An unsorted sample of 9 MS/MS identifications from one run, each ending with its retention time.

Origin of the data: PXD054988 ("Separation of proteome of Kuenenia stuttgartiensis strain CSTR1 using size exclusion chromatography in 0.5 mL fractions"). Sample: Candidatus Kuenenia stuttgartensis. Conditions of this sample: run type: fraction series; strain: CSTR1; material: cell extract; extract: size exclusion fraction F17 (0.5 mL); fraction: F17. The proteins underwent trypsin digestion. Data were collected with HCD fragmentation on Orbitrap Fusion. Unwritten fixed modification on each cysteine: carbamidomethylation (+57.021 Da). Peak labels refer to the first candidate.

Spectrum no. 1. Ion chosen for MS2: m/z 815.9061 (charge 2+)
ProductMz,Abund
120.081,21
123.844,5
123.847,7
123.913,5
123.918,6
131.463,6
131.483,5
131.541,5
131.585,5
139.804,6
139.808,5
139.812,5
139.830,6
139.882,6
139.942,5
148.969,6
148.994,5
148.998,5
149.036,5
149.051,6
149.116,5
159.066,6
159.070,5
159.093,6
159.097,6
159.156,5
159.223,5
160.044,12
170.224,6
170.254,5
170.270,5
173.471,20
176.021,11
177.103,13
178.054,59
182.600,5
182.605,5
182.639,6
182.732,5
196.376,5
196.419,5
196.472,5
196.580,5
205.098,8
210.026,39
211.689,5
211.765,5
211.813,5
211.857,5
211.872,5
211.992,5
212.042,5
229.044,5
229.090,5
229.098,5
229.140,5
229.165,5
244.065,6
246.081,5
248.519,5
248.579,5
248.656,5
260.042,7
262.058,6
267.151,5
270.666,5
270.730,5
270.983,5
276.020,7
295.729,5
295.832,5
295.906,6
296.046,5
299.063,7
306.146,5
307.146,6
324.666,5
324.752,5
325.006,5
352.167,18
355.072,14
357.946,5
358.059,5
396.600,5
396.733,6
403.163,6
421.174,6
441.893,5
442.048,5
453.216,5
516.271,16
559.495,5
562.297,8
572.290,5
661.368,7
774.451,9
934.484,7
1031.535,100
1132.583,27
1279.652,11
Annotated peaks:
- 562.297: y(5)
- 661.368: y(6) +V
- 774.451: y(7) +I
- 934.484: y(8) +C
- 1031.535: y(9) +P
- 516.271: y(9)++
- 1132.583: y(10) +T
- 1279.652: y(11) +F
- 205.098: b(2) +GF
- 352.167: b(3) +F
- 177.103: a(2)
- 120.081: imm. F
Possible peptides:
#1 GFFFTPCIVTNATR - 99%
RT: 30.9 min

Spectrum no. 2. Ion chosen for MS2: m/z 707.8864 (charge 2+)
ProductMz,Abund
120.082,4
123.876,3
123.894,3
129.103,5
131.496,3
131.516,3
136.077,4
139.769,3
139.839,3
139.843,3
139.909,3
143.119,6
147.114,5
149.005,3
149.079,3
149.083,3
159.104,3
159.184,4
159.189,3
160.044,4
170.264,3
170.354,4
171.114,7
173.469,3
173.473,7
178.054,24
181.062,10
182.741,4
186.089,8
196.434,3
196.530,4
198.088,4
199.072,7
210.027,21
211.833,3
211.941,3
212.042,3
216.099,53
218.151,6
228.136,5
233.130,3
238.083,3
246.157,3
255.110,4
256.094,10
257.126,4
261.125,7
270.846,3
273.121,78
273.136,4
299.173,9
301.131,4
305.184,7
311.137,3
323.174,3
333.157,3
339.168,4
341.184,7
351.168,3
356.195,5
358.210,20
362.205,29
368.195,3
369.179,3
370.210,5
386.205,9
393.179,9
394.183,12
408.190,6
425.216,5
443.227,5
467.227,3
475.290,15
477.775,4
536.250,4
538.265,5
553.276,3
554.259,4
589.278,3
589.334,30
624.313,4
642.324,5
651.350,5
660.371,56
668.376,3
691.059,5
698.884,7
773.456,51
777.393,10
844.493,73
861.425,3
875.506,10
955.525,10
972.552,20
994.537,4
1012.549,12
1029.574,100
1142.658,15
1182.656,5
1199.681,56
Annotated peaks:
- 147.114: y(1) +K
- 218.151: y(2) +A
- 305.184: y(3) +S
- 362.205: y(4) +G
- 475.290: y(5) +I
- 589.334: y(6) +N
- 660.371: y(7) +A
- 773.456: y(8) +L
- 844.493: y(9) +A
- 972.552: y(10) +Q
- 1029.574: y(11) +G
- 1142.658: y(12) +L
- 1199.681: y(13) +G
- 216.099: b(2) +SQ
- 273.121: b(3) +G
- 386.205: b(4) +L
- 443.227: b(5) +G
- 642.324: b(7) +QA
- 129.103: y(1)-H2O
- 955.525: y(10)-NH3
- 477.775: y(10)-H2O++
- 1012.549: y(11)-NH3
- 1182.656: y(13)-NH3
- 198.088: b(2)-H2O
- 199.072: b(2)-NH3
- 255.110: b(3)-H2O
- 256.094: b(3)-NH3
- 368.195: b(4)-H2O
- 369.179: b(4)-NH3
- 425.216: b(5)-H2O
- 553.276: b(6)-H2O
- 554.259: b(6)-NH3
- 624.313: b(7)-H2O
- 358.210: a(4)
- 698.884: parent-H2O++
- 143.119: int. GL-CO
- 171.114: int. GL
- 186.089: int. QG
- 228.136: int. NI
- 257.126: int. GQA
- 299.173: int. QGL
- 356.195: int. QGLG
- 370.210: int. LGQA
Possible peptides:
#1 SQGLGQALANIGSAK - 99%
RT: 24.1 min

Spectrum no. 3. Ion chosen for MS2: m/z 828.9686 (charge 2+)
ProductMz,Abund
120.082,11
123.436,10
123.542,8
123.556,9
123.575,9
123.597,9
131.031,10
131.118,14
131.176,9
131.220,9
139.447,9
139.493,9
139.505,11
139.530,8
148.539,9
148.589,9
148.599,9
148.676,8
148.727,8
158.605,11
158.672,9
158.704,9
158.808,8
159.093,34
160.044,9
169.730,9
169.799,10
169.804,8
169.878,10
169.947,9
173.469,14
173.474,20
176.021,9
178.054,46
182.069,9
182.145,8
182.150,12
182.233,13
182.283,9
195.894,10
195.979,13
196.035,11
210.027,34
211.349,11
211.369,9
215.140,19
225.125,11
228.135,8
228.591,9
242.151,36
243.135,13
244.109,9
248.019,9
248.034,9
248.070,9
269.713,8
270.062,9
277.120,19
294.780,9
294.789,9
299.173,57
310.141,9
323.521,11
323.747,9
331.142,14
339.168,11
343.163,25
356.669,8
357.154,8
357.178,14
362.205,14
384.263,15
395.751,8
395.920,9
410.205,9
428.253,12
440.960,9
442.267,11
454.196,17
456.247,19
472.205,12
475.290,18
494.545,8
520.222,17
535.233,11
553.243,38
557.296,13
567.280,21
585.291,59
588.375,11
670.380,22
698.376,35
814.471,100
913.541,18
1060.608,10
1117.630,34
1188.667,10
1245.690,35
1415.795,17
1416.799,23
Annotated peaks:
- 362.205: y(3) +NTK
- 475.290: y(4) +L
- 588.375: y(5) +I
- 814.471: y(7) +PE
- 913.541: y(8) +V
- 1060.608: y(9) +F
- 1117.630: y(10) +G
- 1188.667: y(11) +A
- 1245.690: y(12) +G
- 1415.795: y(14) +GL
- 242.151: b(2) +IQ
- 299.173: b(3) +G
- 225.125: b(2)-NH3
- 228.135: int. GLG
- 442.267: int. ILNT
- 120.082: imm. F
- 1416.799: y(14) M+1
Possible peptides:
#1 IQGLGAGFVPEILNTK - 99%
RT: 31.4 min

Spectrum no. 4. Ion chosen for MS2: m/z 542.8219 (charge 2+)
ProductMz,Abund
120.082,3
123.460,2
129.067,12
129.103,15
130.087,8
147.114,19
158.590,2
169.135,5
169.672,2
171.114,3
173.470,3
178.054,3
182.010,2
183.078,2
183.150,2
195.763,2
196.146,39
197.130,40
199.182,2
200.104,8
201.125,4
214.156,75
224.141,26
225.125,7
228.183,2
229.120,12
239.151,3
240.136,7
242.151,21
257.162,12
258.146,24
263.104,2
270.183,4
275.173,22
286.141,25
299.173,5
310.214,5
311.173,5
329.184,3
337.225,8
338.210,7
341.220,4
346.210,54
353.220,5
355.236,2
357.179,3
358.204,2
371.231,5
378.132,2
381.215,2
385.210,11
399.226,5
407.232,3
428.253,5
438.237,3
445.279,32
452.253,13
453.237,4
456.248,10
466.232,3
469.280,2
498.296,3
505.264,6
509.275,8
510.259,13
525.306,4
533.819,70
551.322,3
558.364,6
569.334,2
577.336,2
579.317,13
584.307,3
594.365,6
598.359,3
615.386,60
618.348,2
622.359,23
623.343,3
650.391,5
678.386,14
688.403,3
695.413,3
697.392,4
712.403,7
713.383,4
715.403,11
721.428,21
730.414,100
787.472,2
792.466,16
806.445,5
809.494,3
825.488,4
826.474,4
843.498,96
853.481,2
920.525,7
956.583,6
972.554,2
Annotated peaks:
- 147.114: y(1) +K
- 275.173: y(2) +Q
- 346.210: y(3) +A
- 445.279: y(4) +V
- 558.364: y(5) +L
- 615.386: y(6) +G
- 730.414: y(7) +D
- 843.498: y(8) +I
- 956.583: y(9) +I
- 242.151: b(2) +QI
- 355.236: b(3) +I
- 129.103: y(1)-H2O
- 130.087: y(1)-NH3
- 257.162: y(2)-H2O
- 258.146: y(2)-NH3
- 329.184: y(3)-NH3
- 428.253: y(4)-NH3
- 598.359: y(6)-NH3
- 712.403: y(7)-H2O
- 713.383: y(7)-NH3
- 825.488: y(8)-H2O
- 826.474: y(8)-NH3
- 224.141: b(2)-H2O
- 225.125: b(2)-NH3
- 337.225: b(3)-H2O
- 338.210: b(3)-NH3
- 452.253: b(4)-H2O
- 453.237: b(4)-NH3
- 509.275: b(5)-H2O
- 510.259: b(5)-NH3
- 622.359: b(6)-H2O
- 623.343: b(6)-NH3
- 721.428: b(7)-H2O
- 792.466: b(8)-H2O
- 920.525: b(9)-H2O
- 214.156: a(2)
- 533.819: parent-H2O++
- 171.114: int. GL
- 200.104: int. AQ
- 201.125: int. ID-CO
- 229.120: int. ID
- 270.183: int. GLV
- 286.141: int. IDG
- 299.173: int. VAQ
- 341.220: int. GLVA
- 385.210: int. DGLV
- 399.226: int. IIDG
Possible peptides:
#1 QIIDGLVAQK - 99%
RT: 21.8 min

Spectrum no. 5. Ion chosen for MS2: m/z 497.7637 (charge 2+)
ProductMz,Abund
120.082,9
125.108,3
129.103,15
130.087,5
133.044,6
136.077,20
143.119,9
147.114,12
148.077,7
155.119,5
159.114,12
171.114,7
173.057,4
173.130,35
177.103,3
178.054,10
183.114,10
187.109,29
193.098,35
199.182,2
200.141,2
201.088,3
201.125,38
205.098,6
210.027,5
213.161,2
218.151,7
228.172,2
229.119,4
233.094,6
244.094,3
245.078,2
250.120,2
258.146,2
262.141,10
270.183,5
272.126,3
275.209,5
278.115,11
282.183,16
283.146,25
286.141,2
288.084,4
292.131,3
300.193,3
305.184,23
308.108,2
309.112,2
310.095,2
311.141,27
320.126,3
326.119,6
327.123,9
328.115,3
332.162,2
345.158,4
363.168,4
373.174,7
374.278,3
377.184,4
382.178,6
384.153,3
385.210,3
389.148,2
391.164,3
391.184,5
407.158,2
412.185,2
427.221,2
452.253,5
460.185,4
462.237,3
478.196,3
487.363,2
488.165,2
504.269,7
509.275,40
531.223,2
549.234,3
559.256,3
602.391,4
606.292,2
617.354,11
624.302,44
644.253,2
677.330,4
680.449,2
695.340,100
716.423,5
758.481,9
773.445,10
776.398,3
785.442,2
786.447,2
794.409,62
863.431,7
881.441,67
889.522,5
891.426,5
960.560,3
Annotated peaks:
- 147.114: y(1) +K
- 218.151: y(2) +A
- 305.184: y(3) +S
- 452.253: y(4) +F
- 509.275: y(5) +G
- 624.302: y(6) +D
- 695.340: y(7) +A
- 794.409: y(8) +V
- 881.441: y(9) +S
- 201.125: b(2) +LS
- 300.193: b(3) +V
- 129.103: y(1)-H2O
- 130.087: y(1)-NH3
- 200.141: y(2)-H2O
- 606.292: y(6)-H2O
- 677.330: y(7)-H2O
- 776.398: y(8)-H2O
- 863.431: y(9)-H2O
- 183.114: b(2)-H2O
- 282.183: b(3)-H2O
- 173.130: a(2)
- 143.119: int. VA-CO
- 159.114: int. SV-CO
- 171.114: int. VA
- 173.057: int. DG
- 177.103: int. GF-CO
- 187.109: int. SV
- 205.098: int. GF
- 244.094: int. ADG
- 258.146: int. SVA
- 286.141: int. VAD
- 292.131: int. GFS
- 320.126: int. DGF
- 363.168: int. GFSA
- 373.174: int. SVAD
- 391.164: int. ADGF
- 407.158: int. DGFS
- 120.082: imm. F
Possible peptides:
#1 LSVADGFSAK - 99%
RT: 20.6 min

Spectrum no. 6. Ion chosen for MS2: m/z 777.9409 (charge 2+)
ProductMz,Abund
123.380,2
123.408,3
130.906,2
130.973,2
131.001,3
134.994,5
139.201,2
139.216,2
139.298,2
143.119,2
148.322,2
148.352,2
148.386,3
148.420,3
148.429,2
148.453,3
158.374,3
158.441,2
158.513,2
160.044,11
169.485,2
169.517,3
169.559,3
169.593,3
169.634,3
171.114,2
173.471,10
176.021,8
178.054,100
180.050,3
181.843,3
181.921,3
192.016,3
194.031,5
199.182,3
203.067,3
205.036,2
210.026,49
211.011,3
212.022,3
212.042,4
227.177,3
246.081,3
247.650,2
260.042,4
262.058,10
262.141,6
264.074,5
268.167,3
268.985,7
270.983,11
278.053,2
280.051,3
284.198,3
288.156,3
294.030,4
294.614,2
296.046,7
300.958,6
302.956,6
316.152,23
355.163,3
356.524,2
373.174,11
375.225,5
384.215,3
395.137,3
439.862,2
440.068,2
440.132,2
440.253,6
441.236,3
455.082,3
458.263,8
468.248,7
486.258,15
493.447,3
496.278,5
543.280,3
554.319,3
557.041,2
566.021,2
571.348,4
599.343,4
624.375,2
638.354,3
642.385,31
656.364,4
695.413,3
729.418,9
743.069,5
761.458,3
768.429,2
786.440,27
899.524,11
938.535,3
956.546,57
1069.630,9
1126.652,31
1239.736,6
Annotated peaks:
- 262.141: y(2) +DK
- 375.225: y(3) +I
- 642.385: y(6) +PGL
- 729.418: y(7) +S
- 786.440: y(8) +G
- 899.524: y(9) +L
- 956.546: y(10) +G
- 1069.630: y(11) +I
- 1126.652: y(12) +G
- 1239.736: y(13) +L
- 203.067: b(2) +SD
- 316.152: b(3) +I
- 486.258: b(5) +LG
- 599.343: b(6) +I
- 656.364: b(7) +G
- 624.375: y(6)-H2O
- 768.429: y(8)-H2O
- 938.535: y(10)-H2O
- 468.248: b(5)-H2O
- 638.354: b(7)-H2O
- 288.156: a(3)
- 458.263: a(5)
- 571.348: a(6)
- 268.167: int. PGL
- 284.198: int. ILG
- 496.278: int. PGLID
Possible peptides:
#1 SDILGIGLGSPGLIDK - 99%
RT: 30.8 min

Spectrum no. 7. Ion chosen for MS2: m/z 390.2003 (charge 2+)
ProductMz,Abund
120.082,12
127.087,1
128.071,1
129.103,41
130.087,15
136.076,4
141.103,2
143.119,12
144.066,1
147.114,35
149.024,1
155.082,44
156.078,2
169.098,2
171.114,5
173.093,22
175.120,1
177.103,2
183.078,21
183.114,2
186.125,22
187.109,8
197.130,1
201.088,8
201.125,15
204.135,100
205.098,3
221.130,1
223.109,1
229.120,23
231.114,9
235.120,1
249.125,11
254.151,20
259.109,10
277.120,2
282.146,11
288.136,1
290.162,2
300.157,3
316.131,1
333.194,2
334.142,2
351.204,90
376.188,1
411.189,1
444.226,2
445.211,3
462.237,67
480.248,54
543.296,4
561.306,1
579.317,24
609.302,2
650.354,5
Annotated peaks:
- 147.114: y(1) +K
- 204.135: y(2) +G
- 351.204: y(3) +F
- 480.248: y(4) +E
- 579.317: y(5) +V
- 290.162: y(5)++
- 650.354: y(6) +A
- 201.088: b(2) +EA
- 300.157: b(3) +V
- 129.103: y(1)-H2O
- 130.087: y(1)-NH3
- 186.125: y(2)-H2O
- 187.109: y(2)-NH3
- 333.194: y(3)-H2O
- 462.237: y(4)-H2O
- 561.306: y(5)-H2O
- 183.078: b(2)-H2O
- 282.146: b(3)-H2O
- 411.189: b(4)-H2O
- 173.093: a(2)
- 143.119: int. AV-CO
- 171.114: int. AV
- 177.103: int. FG-CO
- 201.125: int. VE-CO
- 205.098: int. FG
- 229.120: int. VE
- 249.125: int. EF-CO
- 259.109: int. EF-H2O
- 277.120: int. EF
- 316.131: int. EFG-H2O
- 334.142: int. EFG
- 376.188: int. VEF
- 120.082: imm. F
Possible peptides:
#1 EAVEFGK - 99%
RT: 15.5 min

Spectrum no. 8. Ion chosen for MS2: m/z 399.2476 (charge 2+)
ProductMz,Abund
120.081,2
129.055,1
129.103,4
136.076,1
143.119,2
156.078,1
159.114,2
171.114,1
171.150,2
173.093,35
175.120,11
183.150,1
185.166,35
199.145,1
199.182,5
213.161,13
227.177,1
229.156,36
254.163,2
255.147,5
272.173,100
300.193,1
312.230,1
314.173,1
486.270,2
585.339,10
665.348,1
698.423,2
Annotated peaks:
- 175.120: y(1) +R
- 272.173: y(2) +P
- 486.270: y(4) +VD
- 585.339: y(5) +V
- 698.423: y(6) +I
- 213.161: b(2) +VI
- 312.230: b(3) +V
- 254.163: y(2)-H2O
- 255.147: y(2)-NH3
- 185.166: a(2)
- 171.150: int. VV-CO
- 199.145: int. VV
- 314.173: int. VVD
Possible peptides:
#1 VIVVDPR - 99%
RT: 17.5 min

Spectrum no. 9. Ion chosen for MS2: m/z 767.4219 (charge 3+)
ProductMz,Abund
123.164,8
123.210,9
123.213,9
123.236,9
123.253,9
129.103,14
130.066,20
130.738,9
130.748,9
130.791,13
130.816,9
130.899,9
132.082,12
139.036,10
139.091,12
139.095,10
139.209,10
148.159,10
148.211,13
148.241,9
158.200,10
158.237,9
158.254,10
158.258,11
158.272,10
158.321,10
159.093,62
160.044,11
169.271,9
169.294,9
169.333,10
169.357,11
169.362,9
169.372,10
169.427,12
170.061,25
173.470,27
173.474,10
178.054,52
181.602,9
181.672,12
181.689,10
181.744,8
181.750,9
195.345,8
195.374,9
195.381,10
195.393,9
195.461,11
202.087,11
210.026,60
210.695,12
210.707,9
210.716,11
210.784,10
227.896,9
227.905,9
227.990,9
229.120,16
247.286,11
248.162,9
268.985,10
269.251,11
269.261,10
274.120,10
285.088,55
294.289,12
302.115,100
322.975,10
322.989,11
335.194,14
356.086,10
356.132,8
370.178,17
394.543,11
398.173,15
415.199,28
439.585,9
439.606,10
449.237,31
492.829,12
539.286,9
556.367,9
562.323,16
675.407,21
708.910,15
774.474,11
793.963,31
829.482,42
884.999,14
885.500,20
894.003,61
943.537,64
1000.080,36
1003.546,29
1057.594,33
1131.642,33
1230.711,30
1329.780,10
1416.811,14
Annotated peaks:
- 248.162: y(2) +TK
- 335.194: y(3) +S
- 449.237: y(4) +N
- 562.323: y(5) +I
- 675.407: y(6) +L
- 774.474: y(7) +V
- 1003.546: y(9) +ND
- 1131.642: y(10) +K
- 1230.711: y(11) +V
- 1329.780: y(12) +V
- 1416.811: y(13) +S
- 708.910: y(13)++
- 793.963: y(15)++ +GL
- 829.482: y(16)++ +A
- 894.003: y(17)++ +E
- 943.537: y(18)++ +V
- 1000.080: y(19)++ +I
- 1057.594: y(20)++ +D
- 302.115: b(2) +WD
- 415.199: b(3) +I
- 129.103: y(1)-H2O
- 884.999: y(17)-H2O++
- 274.120: a(2)
- 229.120: int. DI
- 159.093: imm. W
- 885.500: y(17)-H2O++ M+1
Possible peptides:
#1 WDIVEAGLSVVKNDVLINSTK - 99%
RT: 35.2 min